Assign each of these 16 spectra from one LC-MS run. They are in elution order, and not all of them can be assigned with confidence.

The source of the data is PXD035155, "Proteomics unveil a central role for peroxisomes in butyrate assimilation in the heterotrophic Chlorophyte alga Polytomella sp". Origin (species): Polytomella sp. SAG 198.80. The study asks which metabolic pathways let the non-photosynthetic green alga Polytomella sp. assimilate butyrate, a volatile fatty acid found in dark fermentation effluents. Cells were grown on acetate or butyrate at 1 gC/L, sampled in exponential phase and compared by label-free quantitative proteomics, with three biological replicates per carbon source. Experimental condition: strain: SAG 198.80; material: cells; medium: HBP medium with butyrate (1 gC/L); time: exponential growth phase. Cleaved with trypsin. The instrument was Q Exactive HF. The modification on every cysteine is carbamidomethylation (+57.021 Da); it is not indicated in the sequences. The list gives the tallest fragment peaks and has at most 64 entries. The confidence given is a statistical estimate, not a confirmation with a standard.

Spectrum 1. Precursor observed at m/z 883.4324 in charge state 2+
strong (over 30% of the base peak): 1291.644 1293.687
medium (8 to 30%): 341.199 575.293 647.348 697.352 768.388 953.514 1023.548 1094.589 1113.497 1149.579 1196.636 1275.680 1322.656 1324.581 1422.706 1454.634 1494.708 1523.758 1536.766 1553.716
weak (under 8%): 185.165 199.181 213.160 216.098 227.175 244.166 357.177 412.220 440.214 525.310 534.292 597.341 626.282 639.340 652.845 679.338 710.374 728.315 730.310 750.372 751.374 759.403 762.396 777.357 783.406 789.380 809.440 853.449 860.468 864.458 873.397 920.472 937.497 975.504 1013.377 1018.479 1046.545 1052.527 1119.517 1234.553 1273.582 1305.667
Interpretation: no confident match

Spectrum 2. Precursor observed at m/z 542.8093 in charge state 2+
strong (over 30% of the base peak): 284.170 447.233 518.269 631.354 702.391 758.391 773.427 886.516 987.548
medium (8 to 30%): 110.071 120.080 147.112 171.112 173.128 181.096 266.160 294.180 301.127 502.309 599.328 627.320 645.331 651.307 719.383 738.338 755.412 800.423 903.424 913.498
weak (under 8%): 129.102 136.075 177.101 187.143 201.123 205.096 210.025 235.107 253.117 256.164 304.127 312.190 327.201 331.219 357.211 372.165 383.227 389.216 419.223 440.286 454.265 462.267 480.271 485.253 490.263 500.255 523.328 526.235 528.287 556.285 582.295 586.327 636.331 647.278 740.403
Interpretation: PTLAALAYHK
Posterior probability: 99%
Next best: n/a
Explained intensity: 56%; Backbone bonds with an ion: 8 of 9
Labelled peaks:
  147.112 y_1
  284.170 y_2
  447.233 y_3
  518.269 y_4
  631.354 y_5
  702.391 y_6
  773.427 y_7
  886.516 y_8
  312.190 b_3
  383.227 b_4
  454.265 b_5
  129.102 y_1-H2O
  266.160 y_2-H2O
  181.096 b_2-H2O
  294.180 b_3-H2O
  171.112 a_2
  235.107 internal AY
  256.164 internal LAA
  301.127 internal YH
  327.201 internal AALA
  357.211 internal TLAA
  372.165 internal AYH
  110.071 immonium H
  136.075 immonium Y

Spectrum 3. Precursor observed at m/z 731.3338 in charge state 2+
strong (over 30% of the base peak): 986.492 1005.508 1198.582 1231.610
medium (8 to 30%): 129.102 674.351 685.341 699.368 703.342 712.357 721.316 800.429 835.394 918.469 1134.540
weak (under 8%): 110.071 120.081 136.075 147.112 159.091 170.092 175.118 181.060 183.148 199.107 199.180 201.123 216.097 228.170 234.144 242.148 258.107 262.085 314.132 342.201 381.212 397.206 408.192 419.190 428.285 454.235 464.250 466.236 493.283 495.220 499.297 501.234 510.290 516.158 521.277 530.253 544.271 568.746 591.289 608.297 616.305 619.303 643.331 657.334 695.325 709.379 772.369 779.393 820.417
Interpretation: NM[Oxidation]PDWTAENPLR selected as M+2
Posterior probability: 95%
Next best: n/a
Explained intensity: 36%; Backbone bonds with an ion: 6 of 11
Labelled peaks:
  175.118 y_1
  499.297 y_4
  699.368 y_6
  800.429 y_7
  986.492 y_8
  1198.582 y_10
  262.085 b_2
  591.289 y_10-NH3++
  721.316 precursor-H2O++
  159.091 immonium W

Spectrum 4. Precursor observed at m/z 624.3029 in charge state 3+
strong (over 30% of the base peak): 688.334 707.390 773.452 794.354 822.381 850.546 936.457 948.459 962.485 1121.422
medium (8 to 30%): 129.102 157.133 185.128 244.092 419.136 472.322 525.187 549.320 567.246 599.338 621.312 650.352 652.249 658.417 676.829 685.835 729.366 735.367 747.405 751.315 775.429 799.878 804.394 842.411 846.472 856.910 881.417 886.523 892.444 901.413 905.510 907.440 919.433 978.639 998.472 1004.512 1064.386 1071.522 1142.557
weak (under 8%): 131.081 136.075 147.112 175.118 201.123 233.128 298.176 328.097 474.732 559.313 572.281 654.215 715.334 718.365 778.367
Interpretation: SANEVEVALNDGTSTTLK plus a sodium ion in place of a proton (+21.982 Da), site not determined
Posterior probability: 40%
Next best: none of these (confidence 60%)
Labelled peaks:
  147.112 y_1
  549.320 y_5
  707.390 y_7
  1071.522 y_10
  1142.557 y_11
  621.312 y_12++
  685.835 y_13++
  735.367 y_14++
  799.878 y_15++
  856.910 y_16++
  892.444 y_17++
  129.102 y_1-H2O
  676.829 y_13-H2O++
  131.081 a_2

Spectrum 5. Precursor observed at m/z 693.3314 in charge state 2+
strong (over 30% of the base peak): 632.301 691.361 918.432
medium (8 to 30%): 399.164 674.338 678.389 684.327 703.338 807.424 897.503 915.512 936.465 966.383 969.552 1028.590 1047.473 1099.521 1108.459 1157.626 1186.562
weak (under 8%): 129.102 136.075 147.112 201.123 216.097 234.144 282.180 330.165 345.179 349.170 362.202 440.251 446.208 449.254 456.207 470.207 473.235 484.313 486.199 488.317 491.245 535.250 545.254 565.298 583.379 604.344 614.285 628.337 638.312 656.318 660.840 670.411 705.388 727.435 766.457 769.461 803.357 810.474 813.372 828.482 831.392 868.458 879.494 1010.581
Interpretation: QASYEEIM[Dioxidation]AALK
Posterior probability: 90%
Next best: n/a
Explained intensity: 22%; Backbone bonds with an ion: 6 of 11
Labelled peaks:
  147.112 y_1
  565.298 y_5
  807.424 y_7
  936.465 y_8
  1099.521 y_9
  1186.562 y_10
  129.102 y_1-H2O
  803.357 b_7-H2O
  966.383 b_8-H2O
  1108.459 b_10-H2O
  684.327 precursor-H2O++
  136.075 immonium Y

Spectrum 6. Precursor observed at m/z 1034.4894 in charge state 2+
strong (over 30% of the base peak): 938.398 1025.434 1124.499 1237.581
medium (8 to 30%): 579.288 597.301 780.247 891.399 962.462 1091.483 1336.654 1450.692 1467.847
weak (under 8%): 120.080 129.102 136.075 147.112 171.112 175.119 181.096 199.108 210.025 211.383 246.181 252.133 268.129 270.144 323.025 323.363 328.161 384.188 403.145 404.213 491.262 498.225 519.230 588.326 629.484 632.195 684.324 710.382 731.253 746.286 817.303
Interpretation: FSPTANNVIVSGGW[Dioxidation]DNMVK
Posterior probability: 85%
Next best: none of these (confidence 15%)
Explained intensity: 70%; Backbone bonds with an ion: 9 of 18
Labelled peaks:
  147.112 y_1
  246.181 y_2
  491.262 y_4
  938.398 y_8
  1025.434 y_9
  1124.499 y_10
  1237.581 y_11
  1336.654 y_12
  1450.692 y_13
  129.102 y_1-H2O
  171.112 internal PT-CO
  181.096 internal PT-H2O
  199.108 internal PT
  252.133 internal PTA-H2O
  270.144 internal PTA
  328.161 internal NNV
  384.188 internal PTAN
  498.225 internal PTANN
  597.301 internal PTANNV
  120.080 immonium F

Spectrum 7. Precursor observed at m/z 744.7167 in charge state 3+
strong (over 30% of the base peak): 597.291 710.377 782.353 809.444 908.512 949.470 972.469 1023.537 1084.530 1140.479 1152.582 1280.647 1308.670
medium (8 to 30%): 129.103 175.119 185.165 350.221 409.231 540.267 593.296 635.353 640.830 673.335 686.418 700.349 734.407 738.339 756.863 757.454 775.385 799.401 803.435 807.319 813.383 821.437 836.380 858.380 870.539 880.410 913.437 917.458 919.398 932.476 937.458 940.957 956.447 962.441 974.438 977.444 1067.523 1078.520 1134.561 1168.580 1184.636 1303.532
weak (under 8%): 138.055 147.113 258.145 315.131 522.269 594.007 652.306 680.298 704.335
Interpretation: IVHGLDVSEPVLLNESMVEK + an aluminium ion in place of three protons (+23.958 Da) (site open)
Posterior probability: 90%
Next best: n/a
Labelled peaks:
  147.113 y_1
  593.296 y_5
  836.380 y_7
  949.470 y_8
  799.401 y_14++
  913.437 y_16++
  350.221 b_3
  635.353 b_6
  734.407 b_7
  821.437 b_8
  974.438 b_9
  129.103 y_1-H2O
  258.145 y_2-H2O
  704.335 y_6-H2O
  803.435 b_8-H2O
  956.447 b_9-H2O
  1152.582 b_11-H2O
  185.165 a_2

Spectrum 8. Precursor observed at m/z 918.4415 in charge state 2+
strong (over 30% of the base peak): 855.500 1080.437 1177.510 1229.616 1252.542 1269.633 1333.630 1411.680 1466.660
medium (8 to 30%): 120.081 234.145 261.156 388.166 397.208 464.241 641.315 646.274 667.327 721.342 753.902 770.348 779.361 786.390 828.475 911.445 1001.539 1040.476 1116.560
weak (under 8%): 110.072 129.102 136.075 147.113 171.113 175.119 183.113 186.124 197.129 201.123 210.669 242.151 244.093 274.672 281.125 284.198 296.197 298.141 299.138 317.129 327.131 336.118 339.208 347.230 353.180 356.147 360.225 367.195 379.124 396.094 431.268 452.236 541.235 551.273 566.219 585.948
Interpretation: QLQTIDDDELFVYSK and a sodium ion in place of a proton (+21.982 Da), position not fixed by the fragments
Posterior probability: 90%
Next best: n/a
Labelled peaks:
  147.113 y_1
  234.145 y_2
  397.208 y_3
  1252.542 y_10
  1466.660 y_12
  242.151 b_2
  721.342 b_6
  1080.437 b_9
  129.102 y_1-H2O
  353.180 b_3-NH3
  360.225 internal LFV
  120.081 immonium F
  136.075 immonium Y

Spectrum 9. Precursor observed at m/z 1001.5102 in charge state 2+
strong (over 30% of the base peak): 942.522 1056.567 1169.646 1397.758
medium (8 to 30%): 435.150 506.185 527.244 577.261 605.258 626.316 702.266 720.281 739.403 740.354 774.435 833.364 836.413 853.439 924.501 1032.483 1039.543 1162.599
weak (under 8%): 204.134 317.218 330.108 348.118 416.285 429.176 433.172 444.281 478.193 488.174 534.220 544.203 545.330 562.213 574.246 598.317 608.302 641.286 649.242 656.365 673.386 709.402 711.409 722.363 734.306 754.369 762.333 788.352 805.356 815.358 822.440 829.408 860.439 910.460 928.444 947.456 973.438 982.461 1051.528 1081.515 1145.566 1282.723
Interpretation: ASEW[Dioxidation]VDIINPATQEVLGK
Posterior probability: 85%
Next best: none of these (confidence 15%)
Explained intensity: 71%; Backbone bonds with an ion: 12 of 17
Labelled peaks:
  204.134 y_2
  317.218 y_3
  416.285 y_4
  545.330 y_5
  673.386 y_6
  774.435 y_7
  942.522 y_9
  1056.567 y_10
  1169.646 y_11
  1282.723 y_12
  1397.758 y_13
  506.185 b_4
  605.258 b_5
  720.281 b_6
  833.364 b_7
  656.365 y_6-NH3
  1039.543 y_10-NH3
  488.174 b_4-H2O
  702.266 b_6-H2O
  815.358 b_7-H2O
  928.444 b_8-H2O
  478.193 a_4
  577.261 a_5
  330.108 internal EW[Dioxidation]-H2O
  348.118 internal EW[Dioxidation]
  433.172 internal W[Dioxidation]VD
  435.150 internal SEW[Dioxidation]
  527.244 internal PATQE
  534.220 internal SEW[Dioxidation]V
  562.213 internal EW[Dioxidation]VD
  626.316 internal PATQEV

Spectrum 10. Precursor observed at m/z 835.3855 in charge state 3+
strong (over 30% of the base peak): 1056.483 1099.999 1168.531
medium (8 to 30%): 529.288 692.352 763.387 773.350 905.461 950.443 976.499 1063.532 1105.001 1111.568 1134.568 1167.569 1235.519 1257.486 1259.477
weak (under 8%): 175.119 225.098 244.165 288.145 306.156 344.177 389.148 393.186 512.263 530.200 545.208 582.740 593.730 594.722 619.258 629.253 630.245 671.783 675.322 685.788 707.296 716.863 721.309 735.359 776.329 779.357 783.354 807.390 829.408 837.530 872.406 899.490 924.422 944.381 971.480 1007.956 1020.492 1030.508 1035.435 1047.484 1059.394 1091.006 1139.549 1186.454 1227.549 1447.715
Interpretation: APHSPDSEVDEAIASAAAAYPAWR and a sodium ion in place of a proton (+21.982 Da), position not fixed by the fragments
Posterior probability: 90%
Next best: n/a
Labelled peaks:
  175.119 y_1
  529.288 y_4
  692.352 y_5
  763.387 y_6
  905.461 y_8
  976.499 y_9
  1063.532 y_10
  1134.568 y_11
  735.359 y_14++
  950.443 y_18++
  1007.956 y_19++
  1056.483 y_20++
  1099.999 y_21++
  1168.531 y_22++
  779.357 y_22+++
  306.156 b_3
  393.186 b_4
  1035.435 b_10
  1186.454 b_11
  593.730 b_11++
  1257.486 b_12
  629.253 b_12++
  685.788 b_13++
  721.309 b_14++
  512.263 y_4-NH3
  675.322 y_5-NH3
  1047.484 y_20-H2O++
  288.145 b_3-H2O
  225.098 internal HS

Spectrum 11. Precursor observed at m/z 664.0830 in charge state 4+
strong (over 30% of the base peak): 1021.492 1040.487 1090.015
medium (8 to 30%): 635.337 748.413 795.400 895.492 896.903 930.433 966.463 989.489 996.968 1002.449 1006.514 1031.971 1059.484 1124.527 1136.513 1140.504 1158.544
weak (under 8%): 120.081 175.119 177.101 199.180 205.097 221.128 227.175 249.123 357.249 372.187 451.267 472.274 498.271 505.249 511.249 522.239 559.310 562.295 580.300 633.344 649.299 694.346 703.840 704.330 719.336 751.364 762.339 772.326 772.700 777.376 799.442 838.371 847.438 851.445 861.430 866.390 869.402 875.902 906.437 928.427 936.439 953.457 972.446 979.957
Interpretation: IITFVSSIGNVINHDPETNEYLR + a sodium ion in place of a proton (+21.982 Da) (site open)
Posterior probability: 90%
Next best: n/a
Labelled peaks:
  175.119 y_1
  451.267 y_3
  580.300 y_4
  694.346 y_5
  795.400 y_6
  1021.492 y_8
  511.249 y_8++
  896.903 y_15++
  953.457 y_16++
  996.968 y_17++
  1040.487 y_18++
  1090.015 y_19++
  227.175 b_2
  748.413 b_7
  562.295 y_4-H2O
  777.376 y_6-H2O
  906.437 y_7-H2O
  1140.504 y_9-H2O
  1031.971 y_18-NH3++
  199.180 a_2
  221.128 internal TF-CO
  249.123 internal TF
  372.187 internal SIGN
  120.081 immonium F

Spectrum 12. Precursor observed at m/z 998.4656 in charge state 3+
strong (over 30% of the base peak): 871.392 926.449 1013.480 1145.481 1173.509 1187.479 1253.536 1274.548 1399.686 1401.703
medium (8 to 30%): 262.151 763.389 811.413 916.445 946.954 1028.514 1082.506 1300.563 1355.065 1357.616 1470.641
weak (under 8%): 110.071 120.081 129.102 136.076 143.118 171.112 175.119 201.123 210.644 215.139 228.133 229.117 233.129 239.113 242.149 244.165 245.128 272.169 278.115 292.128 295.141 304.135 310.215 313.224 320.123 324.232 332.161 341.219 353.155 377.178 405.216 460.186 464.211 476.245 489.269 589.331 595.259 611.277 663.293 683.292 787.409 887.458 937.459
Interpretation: LDGSDPLLLEGYGAYQISNDPYFSSDR selected as M+1
Posterior probability: 85%
Next best: none of these (confidence 15%)
Explained intensity: 35%; Backbone bonds with an ion: 10 of 26
Labelled peaks:
  175.119 y_1
  377.178 y_3
  464.211 y_4
  611.277 y_5
  871.392 y_7
  1187.479 y_10
  1300.563 y_11
  229.117 b_2
  811.413 b_8
  1401.703 b_14
  1082.506 y_19-H2O++
  201.123 a_2
  278.115 internal GYG
  292.128 internal YGA
  120.081 immonium F
  136.076 immonium Y

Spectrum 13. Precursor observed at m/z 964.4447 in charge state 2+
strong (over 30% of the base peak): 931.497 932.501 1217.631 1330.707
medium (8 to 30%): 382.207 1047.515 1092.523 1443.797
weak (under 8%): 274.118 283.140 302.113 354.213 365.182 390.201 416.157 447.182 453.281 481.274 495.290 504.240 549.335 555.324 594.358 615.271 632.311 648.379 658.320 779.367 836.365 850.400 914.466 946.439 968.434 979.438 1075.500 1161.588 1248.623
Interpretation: N[Deamidated]WNYTGVIEAFQNGEGK
Posterior probability: 70%
Next best: NWN[Deamidated]YTGVIEAFQNGEGK (confidence 15%); none of these (confidence 15%)
Localization is not certain.
Labelled peaks for the leading candidate:
  390.201 y_4
  504.240 y_5
  632.311 y_6
  779.367 y_7
  850.400 y_8
  979.438 y_9
  1092.523 y_10
  1248.623 y_12
  302.113 b_2
  416.157 b_3
  836.365 b_7
  615.271 y_6-NH3
  1075.500 y_10-NH3
  274.118 a_2

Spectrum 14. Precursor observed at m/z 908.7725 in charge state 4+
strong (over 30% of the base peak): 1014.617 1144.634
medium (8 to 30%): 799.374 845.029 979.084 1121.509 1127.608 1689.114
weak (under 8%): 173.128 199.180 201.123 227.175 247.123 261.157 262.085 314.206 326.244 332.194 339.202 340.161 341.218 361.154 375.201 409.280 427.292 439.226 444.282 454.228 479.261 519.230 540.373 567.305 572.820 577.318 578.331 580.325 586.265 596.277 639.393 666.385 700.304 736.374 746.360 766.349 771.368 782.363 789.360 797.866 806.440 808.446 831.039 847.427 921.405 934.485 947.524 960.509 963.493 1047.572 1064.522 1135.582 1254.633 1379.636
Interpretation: LLSLLKPDGKLVQIGIPGGGAVM[Oxidation]NVPLQDLVFGQK selected as M+1
Posterior probability: 85%
Next best: none of these (confidence 15%)
Explained intensity: 66%; Backbone bonds with an ion: 14 of 34
Labelled peaks:
  332.194 y_3
  479.261 y_4
  578.331 y_5
  806.440 y_7
  934.485 y_8
  1047.572 y_9
  1144.634 y_10
  572.820 y_10++
  227.175 b_2
  314.206 b_3
  427.292 b_4
  540.373 b_5
  845.029 b_16++
  979.084 b_20++
  1014.617 b_21++
  1127.608 y_10-NH3
  963.493 y_19-NH3++
  409.280 b_4-H2O
  199.180 a_2
  173.128 internal LS-CO
  201.123 internal LS
  262.085 internal M[Oxidation]N
  339.202 internal PLQ
  340.161 internal PGGGA
  341.218 internal LVQ
  361.154 internal VM[Oxidation]N
  439.226 internal PGGGAV
  454.228 internal PLQD
  666.385 internal PLQDLV

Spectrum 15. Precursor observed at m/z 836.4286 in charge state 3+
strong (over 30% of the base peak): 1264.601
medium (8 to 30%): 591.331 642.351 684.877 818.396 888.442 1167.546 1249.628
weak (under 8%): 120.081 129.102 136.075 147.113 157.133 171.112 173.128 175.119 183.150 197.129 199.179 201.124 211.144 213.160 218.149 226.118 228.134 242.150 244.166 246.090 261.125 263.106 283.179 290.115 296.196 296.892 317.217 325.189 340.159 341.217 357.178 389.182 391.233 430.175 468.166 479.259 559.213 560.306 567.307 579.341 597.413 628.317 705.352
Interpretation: ISLADVAAM[Oxidation]LQLPSADDAEYVVAK selected as M+1
Posterior probability: 90%
Next best: n/a
Explained intensity: 55%; Backbone bonds with an ion: 8 of 23
Labelled peaks:
  147.113 y_1
  218.149 y_2
  317.217 y_3
  579.341 y_5
  1167.546 y_11
  1264.601 y_12
  201.124 b_2
  888.442 b_9
  129.102 y_1-H2O
  296.196 b_3-H2O
  173.128 a_2
  171.112 internal VA
  183.150 internal LP-CO
  211.144 internal LP
  242.150 internal LQ
  261.125 internal M[Oxidation]L
  290.115 internal AAM[Oxidation]
  357.178 internal ADVA
  389.182 internal M[Oxidation]LQ
  136.075 immonium Y

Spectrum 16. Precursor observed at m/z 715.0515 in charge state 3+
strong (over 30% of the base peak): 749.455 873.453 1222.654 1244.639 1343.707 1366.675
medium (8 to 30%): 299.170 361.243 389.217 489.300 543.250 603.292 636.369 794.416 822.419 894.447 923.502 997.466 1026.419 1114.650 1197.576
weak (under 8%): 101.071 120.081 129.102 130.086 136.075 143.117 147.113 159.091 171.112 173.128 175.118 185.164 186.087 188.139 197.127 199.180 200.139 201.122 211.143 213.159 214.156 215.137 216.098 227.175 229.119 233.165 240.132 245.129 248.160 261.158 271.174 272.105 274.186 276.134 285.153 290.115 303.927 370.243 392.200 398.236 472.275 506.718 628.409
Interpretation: LGQVGTMLVSSEAVIFQLTK and a sodium ion in place of a proton (+21.982 Da), position not fixed by the fragments
Posterior probability: 90%
Next best: n/a
Labelled peaks:
  147.113 y_1
  248.160 y_2
  361.243 y_3
  489.300 y_4
  636.369 y_5
  749.455 y_6
  1244.639 y_11
  1343.707 y_12
  794.416 y_14++
  873.453 y_16++
  171.112 b_2
  299.170 b_3
  398.236 b_4
  129.102 y_1-H2O
  130.086 y_1-NH3
  472.275 y_4-NH3
  143.117 a_2
  271.174 a_3
  370.243 a_4
  185.164 internal LV-CO
  186.087 internal GQ
  197.127 internal LT-H2O
  213.159 internal LV
  215.137 internal LT
  233.165 internal IF-CO
  245.129 internal ML
  261.158 internal IF
  272.105 internal GTM-H2O
  276.134 internal FQ
  285.153 internal GQV
  290.115 internal GTM
  389.217 internal IFQ
  101.071 immonium Q
  120.081 immonium F